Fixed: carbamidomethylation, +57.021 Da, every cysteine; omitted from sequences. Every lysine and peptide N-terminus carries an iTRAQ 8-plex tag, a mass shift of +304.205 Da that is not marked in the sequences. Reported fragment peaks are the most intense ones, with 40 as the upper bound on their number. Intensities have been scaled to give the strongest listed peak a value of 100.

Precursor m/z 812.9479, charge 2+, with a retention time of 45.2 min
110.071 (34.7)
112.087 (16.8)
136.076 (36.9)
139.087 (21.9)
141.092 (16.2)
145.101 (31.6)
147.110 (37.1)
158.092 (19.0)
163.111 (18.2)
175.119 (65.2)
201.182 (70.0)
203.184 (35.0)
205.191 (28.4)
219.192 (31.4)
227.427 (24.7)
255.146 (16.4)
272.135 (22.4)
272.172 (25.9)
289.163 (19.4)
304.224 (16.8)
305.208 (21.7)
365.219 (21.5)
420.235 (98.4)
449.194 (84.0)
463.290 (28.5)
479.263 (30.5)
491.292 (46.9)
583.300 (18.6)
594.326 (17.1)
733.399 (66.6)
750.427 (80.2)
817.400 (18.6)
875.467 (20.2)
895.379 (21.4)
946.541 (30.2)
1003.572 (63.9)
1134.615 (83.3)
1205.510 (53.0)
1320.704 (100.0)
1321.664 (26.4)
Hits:
#1 WMGPVPPAVNPR	99%
Formula: C68[13C]7H117N20[15N]O17S; Share of listed intensity explained: 40%; Bonds covered: 6 of 11; Residues the ladder does not order: P4-V5, P6-N10
Ion assignments: 112.087 immonium R-NH3 | 158.092 y1-NH3 | 175.119 y1 | 255.146 y2-NH3 | 272.172 y2 | 365.219 internal VPPA | 463.290 a1 | 479.263 internal PPAVN | 491.292 b1 | 733.399 y7-NH3 | 750.427 y7 | 875.467 b5 | 946.541 y9 | 1003.572 y10 | 1134.615 y11

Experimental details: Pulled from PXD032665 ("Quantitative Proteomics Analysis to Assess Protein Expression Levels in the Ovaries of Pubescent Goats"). Sample organism: Capra hircus. The sample: strain: Anhui white goat; material: ovary; itraq mix: prepubertal and pubertal ovaries. Proteins were digested with trypsin. Tandem mass spectra were obtained on Q Exactive HF.